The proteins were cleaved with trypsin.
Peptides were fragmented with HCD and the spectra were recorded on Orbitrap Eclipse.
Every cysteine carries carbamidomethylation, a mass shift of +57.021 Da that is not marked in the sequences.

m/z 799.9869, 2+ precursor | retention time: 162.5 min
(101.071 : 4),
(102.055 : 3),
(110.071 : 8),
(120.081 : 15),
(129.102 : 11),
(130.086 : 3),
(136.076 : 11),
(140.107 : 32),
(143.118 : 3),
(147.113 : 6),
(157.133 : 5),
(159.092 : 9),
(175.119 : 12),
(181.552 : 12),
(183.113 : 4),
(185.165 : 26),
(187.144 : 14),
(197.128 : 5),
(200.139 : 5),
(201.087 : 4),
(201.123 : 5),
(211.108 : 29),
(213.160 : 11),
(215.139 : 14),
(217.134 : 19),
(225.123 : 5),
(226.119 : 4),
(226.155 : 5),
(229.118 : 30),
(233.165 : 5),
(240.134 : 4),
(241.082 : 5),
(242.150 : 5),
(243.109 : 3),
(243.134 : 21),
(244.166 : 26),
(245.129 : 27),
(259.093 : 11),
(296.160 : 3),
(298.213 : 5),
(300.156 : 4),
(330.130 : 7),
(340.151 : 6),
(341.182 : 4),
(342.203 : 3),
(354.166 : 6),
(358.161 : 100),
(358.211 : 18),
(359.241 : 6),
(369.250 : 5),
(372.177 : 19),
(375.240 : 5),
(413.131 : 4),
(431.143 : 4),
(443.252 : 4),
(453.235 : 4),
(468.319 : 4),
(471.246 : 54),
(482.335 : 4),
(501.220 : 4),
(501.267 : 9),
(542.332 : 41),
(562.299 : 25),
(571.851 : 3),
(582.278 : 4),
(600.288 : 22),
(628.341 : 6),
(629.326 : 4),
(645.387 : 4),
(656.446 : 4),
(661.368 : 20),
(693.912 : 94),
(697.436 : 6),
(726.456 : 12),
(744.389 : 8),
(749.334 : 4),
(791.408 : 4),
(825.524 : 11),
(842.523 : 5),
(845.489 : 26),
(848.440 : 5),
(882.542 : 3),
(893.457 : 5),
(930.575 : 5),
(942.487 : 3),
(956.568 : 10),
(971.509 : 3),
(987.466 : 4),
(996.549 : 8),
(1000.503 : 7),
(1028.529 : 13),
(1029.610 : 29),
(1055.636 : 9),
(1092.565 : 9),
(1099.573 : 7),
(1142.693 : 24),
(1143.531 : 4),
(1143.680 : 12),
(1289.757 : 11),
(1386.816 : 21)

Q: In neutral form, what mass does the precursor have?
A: 1597.959 Da, from (m/z − 1.00728) × 2.

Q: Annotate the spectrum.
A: 120.081 F immonium, 129.102 y1-H2O, 130.086 y1-NH3, 147.113 y1, 185.165 a2, 213.160 b2, 226.155 y2-H2O, 244.166 y2, 341.182 y3-NH3, 358.211 y3, 468.319 internal K[Propionyl]K[Propionyl]V, 482.335 internal LK[Propionyl]K[Propionyl], 542.332 internal PFLK[Propionyl], 562.299 y5, 571.851 y9++, 645.387 y10++, 661.368 y6, 693.912 y11++, 726.456 internal PFLK[Propionyl]K[Propionyl], 825.524 internal PFLK[Propionyl]K[Propionyl]V, 845.489 y7, 1029.610 y8, 1142.693 y9, 1289.757 y10, 1386.816 y11

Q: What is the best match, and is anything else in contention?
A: LVPFLK[Propionyl]K[Propionyl]VGFNPK (prob. 0.90)

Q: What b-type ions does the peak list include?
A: b2.

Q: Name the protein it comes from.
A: Eukaryotic peptide chain release factor GTP-binding subunit ERF3A (GSPT1, P15170, Homo sapiens), residues 241 to 253.